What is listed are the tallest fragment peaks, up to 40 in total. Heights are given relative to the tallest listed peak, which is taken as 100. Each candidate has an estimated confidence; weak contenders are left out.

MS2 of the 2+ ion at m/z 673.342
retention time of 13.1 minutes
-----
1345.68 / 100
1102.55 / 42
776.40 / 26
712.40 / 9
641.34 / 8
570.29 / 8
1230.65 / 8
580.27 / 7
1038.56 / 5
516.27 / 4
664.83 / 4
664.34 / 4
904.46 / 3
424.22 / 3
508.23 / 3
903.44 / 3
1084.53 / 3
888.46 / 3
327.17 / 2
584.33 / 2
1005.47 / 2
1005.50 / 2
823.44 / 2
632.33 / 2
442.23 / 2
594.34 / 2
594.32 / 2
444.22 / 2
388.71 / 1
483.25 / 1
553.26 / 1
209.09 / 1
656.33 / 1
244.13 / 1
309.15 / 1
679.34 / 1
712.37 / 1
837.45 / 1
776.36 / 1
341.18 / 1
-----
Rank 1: DKPTQPVAGGM[Oxidation]TK (0.99)
Modified residues: oxidation on M11
Molecular formula: C56H96N16O20S
Calculated monoisotopic mass: 1344.6708 Da
Share of listed intensity explained: 90%
Bonds covered: 8 of 12
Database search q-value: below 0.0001
Marked peaks: 580.27 [y(6)], 679.34 [y(7)], 776.40 [y(8)], 388.71 [y(8)(2+)], 904.46 [y(9)], 1005.50 [y(10)], 1102.55 [y(11)], 1230.65 [y(12)], 244.13 [b(2)], 341.18 [b(3)], 442.23 [b(4)], 570.29 [b(5)], 837.45 [b(8)], 516.27 [y(6)-CH4SO], 712.40 [y(8)-CH4SO], 444.22 [y(9)-NH3(2+)], 1038.56 [y(11)-CH4SO], 1084.53 [y(11)-H2O], 424.22 [b(4)-H2O], 553.26 [b(5)-NH3], 641.34 [parent-CH4SO(2+)], 664.34 [parent-H2O(2+)], 664.83 [parent-NH3(2+)], 1345.68 [parent], 594.32 [int PTQPVA]

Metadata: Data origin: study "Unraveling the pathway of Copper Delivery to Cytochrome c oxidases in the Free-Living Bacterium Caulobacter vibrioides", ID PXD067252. Organism(s): Caulobacter vibrioides NA1000. Recorded for this sample: strain: NA1000; material: whole cells. The proteins underwent trypsin digestion. Recorded on timsTOF Pro.